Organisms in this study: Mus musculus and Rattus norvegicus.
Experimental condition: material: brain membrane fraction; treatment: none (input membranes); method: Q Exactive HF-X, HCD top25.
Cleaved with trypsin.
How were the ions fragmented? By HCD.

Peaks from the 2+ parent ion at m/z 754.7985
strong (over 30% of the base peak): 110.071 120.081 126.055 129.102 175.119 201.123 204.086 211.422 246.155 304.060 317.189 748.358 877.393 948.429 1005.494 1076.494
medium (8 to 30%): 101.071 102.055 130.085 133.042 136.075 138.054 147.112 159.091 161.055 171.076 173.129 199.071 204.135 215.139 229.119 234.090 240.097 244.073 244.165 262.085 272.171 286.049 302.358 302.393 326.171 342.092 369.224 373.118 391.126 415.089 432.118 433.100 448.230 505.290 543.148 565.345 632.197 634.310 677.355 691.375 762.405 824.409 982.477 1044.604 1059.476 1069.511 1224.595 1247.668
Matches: {"(fo)-DC(cam)EQAENWMAAR": "likely, 80%", "none of these": "long shot, 20%"}
Labelled peaks: 175.119 (y1) | 246.155 (y2) | 317.189 (y3) | 448.230 (y4) | 634.310 (y5) | 748.358 (y6) | 877.393 (y7) | 948.429 (y8) | 1076.494 (y9) | 304.060 (b2) | 433.100 (b3) | 632.197 (b5) | 1059.476 (y9-NH3) | 286.049 (b2-H2O) | 415.089 (b3-H2O) | 543.148 (b4-H2O) | 101.071 (immonium Q) | 102.055 (immonium E) | 133.042 (immonium C(cam)) | 159.091 (immonium W)